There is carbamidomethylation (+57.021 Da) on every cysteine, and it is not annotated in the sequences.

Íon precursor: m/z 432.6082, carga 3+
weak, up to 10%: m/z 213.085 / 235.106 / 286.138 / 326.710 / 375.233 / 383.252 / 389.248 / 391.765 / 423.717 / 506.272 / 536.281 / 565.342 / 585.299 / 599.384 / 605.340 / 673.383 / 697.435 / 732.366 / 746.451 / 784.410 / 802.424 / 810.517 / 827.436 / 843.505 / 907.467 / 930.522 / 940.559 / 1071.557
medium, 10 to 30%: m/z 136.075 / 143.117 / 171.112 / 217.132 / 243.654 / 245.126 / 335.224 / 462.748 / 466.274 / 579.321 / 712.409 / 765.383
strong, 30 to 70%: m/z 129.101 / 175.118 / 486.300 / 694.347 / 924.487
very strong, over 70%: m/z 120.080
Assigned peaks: 120.080 Imm-F, 486.300 y(4), 175.118 y(1), 243.654 y(4)²⁺, 697.435 b(6), 389.248 y(3), 599.384 y(5), 843.505 y(7), 746.451 y(6), 810.517 b(7), 940.559 y(8)
Likeliest peptide: KVKPPFIPTIR
Confidence: confident, 99%
Lower-ranked matches: none found
Molecular formula: C63H106N16O13 | Calculated mass: 1294.8125 Da | Precursor mass error: -7.5 ppm | Bond coverage: 7 of 10 | Organism: Homo sapiens | Precursor neutral mass: 1294.803 Da

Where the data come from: Sample: Homo sapiens. Proteolysis: trypsin. Peptide fragmentation: HCD.